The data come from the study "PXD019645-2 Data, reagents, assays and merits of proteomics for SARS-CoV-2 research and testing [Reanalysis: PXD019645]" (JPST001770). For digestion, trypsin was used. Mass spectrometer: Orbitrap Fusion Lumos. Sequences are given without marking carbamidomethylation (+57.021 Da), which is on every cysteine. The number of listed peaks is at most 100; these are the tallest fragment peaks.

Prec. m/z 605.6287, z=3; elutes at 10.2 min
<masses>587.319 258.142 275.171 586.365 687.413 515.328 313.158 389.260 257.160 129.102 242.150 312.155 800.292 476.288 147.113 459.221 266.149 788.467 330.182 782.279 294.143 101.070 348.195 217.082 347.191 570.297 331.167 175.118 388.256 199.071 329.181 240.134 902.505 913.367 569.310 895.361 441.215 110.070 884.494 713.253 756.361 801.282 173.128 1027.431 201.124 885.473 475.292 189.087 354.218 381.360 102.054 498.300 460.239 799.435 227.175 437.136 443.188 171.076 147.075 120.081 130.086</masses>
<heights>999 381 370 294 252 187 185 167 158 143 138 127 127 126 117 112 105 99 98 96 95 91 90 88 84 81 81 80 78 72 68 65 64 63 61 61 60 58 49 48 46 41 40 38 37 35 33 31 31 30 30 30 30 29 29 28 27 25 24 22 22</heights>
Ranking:
- VDMHDDSLNTTANLIR (confidence 0.99)
Modifications: none; Monoisotopic mass: 1813.8629 Da; Mass error: +0.8 ppm; Explained intensity: 25%; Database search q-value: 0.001
Peak assignments:
175.118 → y1
515.328 → y4
586.365 → y5
687.413 → y6
788.467 → y7
902.505 → y8
713.253 → b6
800.292 → b7
913.367 → b8
498.300 → y4-NH3
884.494 → y8-H2O
885.473 → y8-NH3
782.279 → b7-H2O
895.361 → b8-H2O
329.181 → LNT internal
110.070 → imm H